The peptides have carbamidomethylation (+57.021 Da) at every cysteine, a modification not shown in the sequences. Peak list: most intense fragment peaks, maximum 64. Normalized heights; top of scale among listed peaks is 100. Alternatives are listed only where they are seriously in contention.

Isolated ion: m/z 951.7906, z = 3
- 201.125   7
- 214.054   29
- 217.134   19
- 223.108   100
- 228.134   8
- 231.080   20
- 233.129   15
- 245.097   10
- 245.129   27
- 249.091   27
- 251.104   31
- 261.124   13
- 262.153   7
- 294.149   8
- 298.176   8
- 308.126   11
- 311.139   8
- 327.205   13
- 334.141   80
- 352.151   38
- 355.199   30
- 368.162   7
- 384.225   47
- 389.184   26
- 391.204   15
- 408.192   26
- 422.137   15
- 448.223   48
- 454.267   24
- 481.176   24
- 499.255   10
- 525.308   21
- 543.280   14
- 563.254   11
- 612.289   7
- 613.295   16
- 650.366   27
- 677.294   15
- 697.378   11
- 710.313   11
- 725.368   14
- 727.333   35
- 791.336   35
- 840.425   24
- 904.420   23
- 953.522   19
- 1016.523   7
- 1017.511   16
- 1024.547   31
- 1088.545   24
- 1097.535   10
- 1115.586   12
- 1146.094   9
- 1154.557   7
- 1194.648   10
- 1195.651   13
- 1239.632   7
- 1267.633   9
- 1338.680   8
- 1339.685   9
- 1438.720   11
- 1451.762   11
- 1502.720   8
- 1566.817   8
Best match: SYTM[+15.9949]PFYFGLKEDGIALINNDGPM[+15.9949]K (99%)
Elemental formula: C129H193N29O40S2
Calculated monoisotopic mass: 2852.3401 Da
Precursor error: +3.5 ppm
Protein match: 2-oxoglutarate:ferredoxin oxidoreductase, gamma subunit (forC, A0A0K2G856)
Location: 86-110
Species: Nitrospira moscoviensis
Fragment ions: 294.15 = y(2)+, 391.20 = y(3)+, 448.22 = y(4)+, 563.25 = y(5)+, 677.29 = y(6)+, 791.34 = y(7)+, 904.42 = y(8)+, 1017.51 = y(9)+, 1088.55 = y(10)+, 1502.72 = y(14)+, 251.10 = b(2)+, 352.15 = b(3)+, 327.21 = y(3)-CH4SO+, 384.23 = y(4)-CH4SO+, 499.26 = y(5)-CH4SO+, 613.30 = y(6)-CH4SO+, 840.43 = y(8)-CH4SO+, 1024.55 = y(10)-CH4SO+, 1194.65 = y(12)-CH4SO+, 1438.72 = y(14)-CH4SO+, 1566.82 = y(15)-CH4SO+, 334.14 = b(3)-H2O+, 481.18 = b(4)-H2O+, 223.11 = a(2)+, 368.16 = YFG internal, 408.19 = PFY internal, 725.37 = PFYFGL internal, 1195.65 = y(12)-CH4SO+ iso1

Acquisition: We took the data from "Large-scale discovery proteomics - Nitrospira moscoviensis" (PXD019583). Taxonomy: Nitrospira moscoviensis. Recorded for this sample: strain: M-1; genome: NZ_CP011801.1; material: cells; medium: NOB mineral salts medium with nitrite; setting: membrane bioreactor, steady state; extract: membrane protein fraction (DDM solubilised). The proteins underwent trypsin digestion. MS instrument: Q Exactive.